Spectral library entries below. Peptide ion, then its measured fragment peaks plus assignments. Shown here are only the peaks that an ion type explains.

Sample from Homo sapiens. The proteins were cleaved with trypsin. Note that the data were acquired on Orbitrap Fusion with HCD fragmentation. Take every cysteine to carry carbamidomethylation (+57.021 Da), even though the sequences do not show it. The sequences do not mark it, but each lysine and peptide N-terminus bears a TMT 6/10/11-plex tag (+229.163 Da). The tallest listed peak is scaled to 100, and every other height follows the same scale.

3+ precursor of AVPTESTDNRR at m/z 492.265
102.055; 15 E immonium
112.087; 14 R-NH3 immonium
175.119; 53 y1
223.135; 95 y3 2+
230.170; 32 intact tag
273.212; 9 a1
280.649; 7 y4 2+
301.207; 25 b1
331.172; 6 y5 2+
372.280; 11 a2
374.688; 48 y6 2+
400.275; 100 b2
428.235; 12 y3-NH3
445.263; 8 y3
486.261; 26 p-H2O 3+
529.748; 9 y9-NH3 2+
538.260; 34 y9 2+
543.262; 11 y4-NH3
580.367; 18 b4-H2O
587.796; 7 y10 2+
598.376; 25 b4
644.310; 18 y5-NH3
650.835; 7 b10 2+
699.424; 9 a5
727.420; 32 b5
731.344; 26 y6-NH3
748.369; 6 y6
860.386; 13 y7-NH3
961.435; 7 y8-NH3
1030.527; 24 b8
1058.489; 9 y9-NH3
Est. probability: 99%

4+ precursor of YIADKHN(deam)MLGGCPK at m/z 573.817
110.071; 9 H immonium
133.043; 11 C(cam) immonium
230.170; 16 intact tag
237.168; 17 y2 2+
275.081; 2 int GGC
317.183; 2 y3 2+
376.276; 22 y1
393.234; 4 b1
396.238; 5 b6 3+
434.580; 91 b7 3+
473.329; 100 y2
478.260; 24 b8 3+
506.318; 3 b2
515.955; 6 b9 3+
516.289; 7 b9 3+ 13C
525.324; 19 b5 2+
534.963; 6 b10 3+
535.297; 8 b10 3+ 13C
553.970; 8 b11 3+
593.854; 6 b6 2+
633.359; 6 y3
651.367; 30 b7 2+
690.381; 8 y4
692.383; 17 b4
716.888; 15 b8 2+
747.403; 28 y5
773.429; 6 b9 2+
801.940; 5 b10 2+
830.451; 12 b11 2+
860.486; 7 y6
Est. probability: 99%